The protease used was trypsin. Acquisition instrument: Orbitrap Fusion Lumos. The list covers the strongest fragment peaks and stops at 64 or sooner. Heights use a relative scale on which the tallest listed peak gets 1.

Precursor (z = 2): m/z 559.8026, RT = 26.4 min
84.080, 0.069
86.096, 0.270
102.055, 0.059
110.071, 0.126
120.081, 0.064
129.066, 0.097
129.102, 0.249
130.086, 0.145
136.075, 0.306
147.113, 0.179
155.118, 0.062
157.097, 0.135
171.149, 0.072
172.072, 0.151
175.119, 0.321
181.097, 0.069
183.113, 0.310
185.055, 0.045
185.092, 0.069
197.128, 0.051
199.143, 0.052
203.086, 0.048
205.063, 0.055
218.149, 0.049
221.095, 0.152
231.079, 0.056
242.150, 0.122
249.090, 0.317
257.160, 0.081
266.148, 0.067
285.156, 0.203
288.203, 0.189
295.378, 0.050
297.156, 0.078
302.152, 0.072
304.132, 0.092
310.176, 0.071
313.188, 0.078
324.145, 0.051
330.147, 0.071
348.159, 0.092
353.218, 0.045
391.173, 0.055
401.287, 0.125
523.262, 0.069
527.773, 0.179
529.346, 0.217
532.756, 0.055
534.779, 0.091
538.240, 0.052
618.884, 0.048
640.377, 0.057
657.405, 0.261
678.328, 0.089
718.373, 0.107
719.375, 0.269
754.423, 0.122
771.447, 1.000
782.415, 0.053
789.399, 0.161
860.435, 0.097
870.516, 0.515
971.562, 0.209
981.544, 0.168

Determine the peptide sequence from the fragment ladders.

The neutral mass of the precursor (m/z 559.8026, 2+) is 1117.591 Da.

Stepping through the y ions from the C-terminus, beginning from water plus a proton (19.018):
y1 175.119: +156.101 = R
y2 288.203: +113.084 = L/I
y3 401.287: +113.084 = L/I
y4 529.346: +128.059 = Q
y5 657.405: +128.059 = Q
y6 771.447: +114.042 = N
y7 870.516: +99.069 = V
y8 971.562: +101.046 = T
Gap between the last y ion and the whole peptide (MH+): 147.04 = M(+15.99)

With a proton (1.007) as the starting point, the b ladder from the N-terminus reads:
b2 249.090: +248.083 = a gap that fits M(+15.99) + T (order open)
b3 348.159: +99.069 = V

The matching peptide is M(+15.99)TVNQQLIR; 1117.591 Da is its calculated mass. The ladders do not distinguish L from I.

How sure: 0.99
Ions assigned: 771.447 [y(6)] | 870.516 [y(7)] | 175.119 [y(1)] | 249.090 [b(2)] | 86.096 [immonium L/I] | 657.405 [y(5)] | 529.346 [y(4)] | 971.562 [y(8)] | 288.203 [y(2)] | 221.095 [a(2)] | 401.287 [y(3)] | 242.150 [internal QL] | 754.423 [y(6)-NH3] | 348.159 [b(3)] | 330.147 [b(3)-H2O] | 185.092 [b(2)-CH4SO] | 640.377 [y(5)-NH3] | 231.079 [b(2)-H2O]